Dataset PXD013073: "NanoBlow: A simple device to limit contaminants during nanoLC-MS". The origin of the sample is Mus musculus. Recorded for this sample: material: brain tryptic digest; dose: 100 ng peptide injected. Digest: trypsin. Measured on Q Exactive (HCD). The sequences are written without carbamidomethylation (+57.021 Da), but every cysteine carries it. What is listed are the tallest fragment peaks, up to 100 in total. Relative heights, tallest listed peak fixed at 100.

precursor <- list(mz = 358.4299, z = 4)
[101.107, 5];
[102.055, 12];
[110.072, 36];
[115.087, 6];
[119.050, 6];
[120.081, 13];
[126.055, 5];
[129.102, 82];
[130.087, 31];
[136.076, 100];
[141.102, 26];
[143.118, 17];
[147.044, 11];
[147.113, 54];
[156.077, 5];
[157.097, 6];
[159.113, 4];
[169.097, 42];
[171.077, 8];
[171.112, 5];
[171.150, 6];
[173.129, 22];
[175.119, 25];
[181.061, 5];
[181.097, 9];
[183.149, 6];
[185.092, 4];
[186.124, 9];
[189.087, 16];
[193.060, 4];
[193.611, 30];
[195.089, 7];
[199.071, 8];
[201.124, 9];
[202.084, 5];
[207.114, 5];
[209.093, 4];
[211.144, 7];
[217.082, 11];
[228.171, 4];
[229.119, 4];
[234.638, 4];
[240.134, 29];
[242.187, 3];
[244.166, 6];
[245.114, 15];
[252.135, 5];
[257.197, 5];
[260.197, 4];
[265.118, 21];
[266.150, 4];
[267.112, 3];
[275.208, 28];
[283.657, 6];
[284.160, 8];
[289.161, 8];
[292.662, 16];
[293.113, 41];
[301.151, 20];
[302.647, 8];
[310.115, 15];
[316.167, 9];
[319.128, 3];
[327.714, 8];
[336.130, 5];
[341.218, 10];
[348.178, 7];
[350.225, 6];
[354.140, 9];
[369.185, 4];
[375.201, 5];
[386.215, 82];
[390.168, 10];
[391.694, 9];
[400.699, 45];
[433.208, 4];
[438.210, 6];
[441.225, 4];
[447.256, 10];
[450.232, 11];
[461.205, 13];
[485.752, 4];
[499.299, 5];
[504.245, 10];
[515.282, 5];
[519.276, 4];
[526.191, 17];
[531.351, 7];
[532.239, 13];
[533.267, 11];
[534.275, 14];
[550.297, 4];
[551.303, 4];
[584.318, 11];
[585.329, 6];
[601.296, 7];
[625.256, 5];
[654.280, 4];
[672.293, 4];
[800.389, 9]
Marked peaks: 101.11 = imm(K), 102.06 = imm(E), 110.07 = imm(H), 129.10 = y1-18, 130.09 = y1-17, 136.08 = imm(Y), 147.11 = y1, 240.13 = int. PAA, 257.20 = y2-18, 265.12 = a2, 275.21 = y2, 283.66 = y5-18^2, 292.66 = y5^2, 293.11 = b2, 301.15 = int. GDK, 310.12 = int. HGD, 336.13 = int. SEH-18, 348.18 = y6-18^2, 354.14 = int. SEH, 390.17 = b3, 391.69 = y7-18^2, 400.70 = y7^2, 433.21 = a4, 438.21 = int. HGDK, 441.23 = y8-18^2, 447.26 = y4, 450.23 = y8^2, 461.21 = b4, 485.75 = y9^2, 504.25 = a5, 532.24 = b5, 584.32 = y5, 800.39 = y7
Candidates, best first: {"YEPAAVSEHGDKK": "very high"}
Molecular formula: C62H95N17O22; Mass error: +4.7 ppm; Intensity explained: 51%; Bond coverage: 9 of 12; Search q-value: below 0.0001; Protein match: Sodium/potassium-transporting ATPase subunit alpha-1 (Atp1a1, Q8VDN2); Location: 10-22; Species: Mus musculus